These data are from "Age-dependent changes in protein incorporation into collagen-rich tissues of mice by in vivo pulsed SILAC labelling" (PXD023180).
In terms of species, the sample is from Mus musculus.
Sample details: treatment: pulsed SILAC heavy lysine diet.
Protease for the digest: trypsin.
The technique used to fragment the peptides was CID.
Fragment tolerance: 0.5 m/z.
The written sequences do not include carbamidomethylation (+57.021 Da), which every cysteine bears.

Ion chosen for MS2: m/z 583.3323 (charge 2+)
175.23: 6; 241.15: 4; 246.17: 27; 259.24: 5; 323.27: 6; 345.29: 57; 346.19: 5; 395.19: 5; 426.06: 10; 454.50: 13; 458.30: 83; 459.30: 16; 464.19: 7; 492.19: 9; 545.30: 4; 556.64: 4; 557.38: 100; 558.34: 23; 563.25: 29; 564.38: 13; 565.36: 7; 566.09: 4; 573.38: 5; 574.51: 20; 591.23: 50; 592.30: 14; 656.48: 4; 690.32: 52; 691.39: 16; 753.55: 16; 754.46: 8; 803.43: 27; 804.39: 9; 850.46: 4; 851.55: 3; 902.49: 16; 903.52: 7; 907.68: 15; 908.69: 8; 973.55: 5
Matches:
#1 EEGPPVVIVAR: 0.99
Theoretical neutral mass: 1164.6503 Da
Intensity explained: 87%
Bonds covered: 9 of 10
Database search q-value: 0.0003
Source protein: Collagen alpha-1(VII) chain (Col7a1, Q63870)
Position in protein: 673-683
Species: Mus musculus
Peaks accounted for: 557.38 is y5 | 458.30 is y4 | 345.29 is y3 | 690.32 is b7-18 | 591.23 is b6-18 | 246.17 is y2 | 803.43 is b8-18 | 558.34 is y5 M+1 | 574.51 is p-18^2+ | 902.49 is b9-18 | 691.39 is b7-18 M+1 | 753.55 is y7 | 459.30 is y4 M+1 | 907.68 is y9 | 592.30 is b6-18 M+1 | 454.50 is y9^2+ | 426.06 is y8^2+ | 492.19 is b5-18 | 804.39 is b8-18 M+1 | 754.46 is y7 M+1 | 908.69 is y9 M+1 | 175.23 is y1 | 395.19 is b4-18 | 973.55 is b10-18 | 259.24 is b2 | 850.46 is y8 | 656.48 is y6 | 241.15 is b2-18